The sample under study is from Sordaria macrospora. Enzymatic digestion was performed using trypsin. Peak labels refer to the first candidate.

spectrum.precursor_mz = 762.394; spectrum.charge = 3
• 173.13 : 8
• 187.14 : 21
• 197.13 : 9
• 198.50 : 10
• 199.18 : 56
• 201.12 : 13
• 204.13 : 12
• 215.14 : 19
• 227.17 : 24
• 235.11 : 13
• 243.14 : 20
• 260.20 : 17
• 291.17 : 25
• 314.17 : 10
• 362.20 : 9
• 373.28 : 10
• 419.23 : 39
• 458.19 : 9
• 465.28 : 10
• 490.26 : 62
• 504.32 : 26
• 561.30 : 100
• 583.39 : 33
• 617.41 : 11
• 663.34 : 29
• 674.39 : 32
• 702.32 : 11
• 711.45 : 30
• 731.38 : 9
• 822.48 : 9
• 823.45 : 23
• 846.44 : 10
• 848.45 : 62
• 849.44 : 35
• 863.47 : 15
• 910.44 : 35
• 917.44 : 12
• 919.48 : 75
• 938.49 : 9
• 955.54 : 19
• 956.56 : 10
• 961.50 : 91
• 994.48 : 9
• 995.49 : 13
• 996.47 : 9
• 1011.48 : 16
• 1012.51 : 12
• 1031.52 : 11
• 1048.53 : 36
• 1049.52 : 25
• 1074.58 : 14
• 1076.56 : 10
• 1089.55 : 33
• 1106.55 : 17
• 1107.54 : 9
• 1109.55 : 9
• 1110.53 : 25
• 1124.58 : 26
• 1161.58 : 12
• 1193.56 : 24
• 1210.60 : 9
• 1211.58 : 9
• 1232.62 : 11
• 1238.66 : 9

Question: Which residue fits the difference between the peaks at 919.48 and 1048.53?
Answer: The peaks are 129.05 apart, matching glutamate (E) with residue mass 129.04.

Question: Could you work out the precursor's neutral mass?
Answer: 2284.160 Da [(m/z − 1.00728) × 3].

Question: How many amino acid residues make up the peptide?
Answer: 23 residues in total.

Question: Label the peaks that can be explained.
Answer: 173.13 [int. SI-CO] | 187.14 [int. TI-CO] | 197.13 [int. TI-H2O] | 201.12 [int. SI] | 204.13 [y2] | 215.14 [int. TI] | 235.11 [a2] | 243.14 [int. LE] | 291.17 [y3] | 314.17 [int. LEA] | 362.20 [y4] | 419.23 [y5] | 490.26 [y6] | 561.30 [y7] | 674.39 [y8] | 848.45 [y10] | 910.44 [b8] | 919.48 [y11] | 994.48 [b9-NH3] | 1011.48 [b9] | 1031.52 [y12-NH3] | 1048.53 [y12] | 1106.55 [b10-H2O] | 1107.54 [b10-NH3] | 1124.58 [b10]

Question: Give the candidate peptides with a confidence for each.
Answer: FDPAQHTITLLEASSIAAGASGK, probability 0.99
Probable co-eluting peptide: IITHPNFNGNTLDNDIMLIK [z=3] - 227.17 [b2] | 260.20 [y2] | 373.28 [y3] | 465.28 [b4] | 504.32 [y4] | 617.41 [y5] | 823.45 [b7] | 961.50 [y8]